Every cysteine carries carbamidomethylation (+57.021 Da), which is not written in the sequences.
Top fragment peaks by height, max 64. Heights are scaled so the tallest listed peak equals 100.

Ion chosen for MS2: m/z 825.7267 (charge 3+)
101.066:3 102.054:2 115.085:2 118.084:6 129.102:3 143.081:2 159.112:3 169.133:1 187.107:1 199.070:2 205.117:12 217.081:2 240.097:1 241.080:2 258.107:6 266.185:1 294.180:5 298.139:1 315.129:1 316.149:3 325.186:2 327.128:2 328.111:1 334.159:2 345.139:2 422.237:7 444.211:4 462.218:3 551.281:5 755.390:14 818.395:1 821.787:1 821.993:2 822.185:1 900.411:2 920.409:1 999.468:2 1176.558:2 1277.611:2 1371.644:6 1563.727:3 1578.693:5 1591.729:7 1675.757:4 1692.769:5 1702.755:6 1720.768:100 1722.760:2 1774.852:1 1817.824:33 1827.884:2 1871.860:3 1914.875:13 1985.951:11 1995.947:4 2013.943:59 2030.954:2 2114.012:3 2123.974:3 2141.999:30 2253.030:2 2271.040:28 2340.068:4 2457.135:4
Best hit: AAGDETGAKVERADGYEPPVQESV 0.85
Chemical formula: C104H163N29O41
Monoisotopic mass: 2474.1561 Da
Mass error: +0.9 ppm
Intensity explained: 89%
Bond coverage: 11 of 23
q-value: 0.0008
Organism: Mus musculus
Measured neutral mass: 2474.158 Da
Residues the ladder does not order: G3-D4, E5-D14, G15-Y16
Labelled peaks:
mz,ion
102.054,imm E
115.085,a_2
118.084,y_1
143.081,b_2
187.107,y_2-H2O
199.070,internal ES-H2O
205.117,y_2
217.081,internal ES
240.097,internal QE-H2O
258.107,internal QE
294.180,internal PPV
315.129,b_4
316.149,y_3-H2O
325.186,internal PVQ
327.128,internal QES-H2O
334.159,y_3
345.139,internal QES
422.237,internal PPVQ
444.211,y_4-H2O
462.218,y_4
551.281,internal PPVQE
755.390,y_7
900.411,b_18-H2O++
1371.644,b_14
1563.727,a_16
1591.729,b_16
1692.769,a_17
1702.755,b_17-H2O
1720.768,b_17
1817.824,b_18
1914.875,b_19
1985.951,a_20
1995.947,b_20-H2O
2013.943,b_20
2114.012,a_21
2123.974,b_21-H2O
2141.999,b_21
2253.030,b_22-H2O
2271.040,b_22
2340.068,b_23-H2O

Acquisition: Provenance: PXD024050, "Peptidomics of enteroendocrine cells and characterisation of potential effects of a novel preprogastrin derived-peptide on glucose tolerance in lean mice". The analysed material came from Mus musculus. The analysis was done without digesting the sample with a protease. The mass spectrometer was Q Exactive.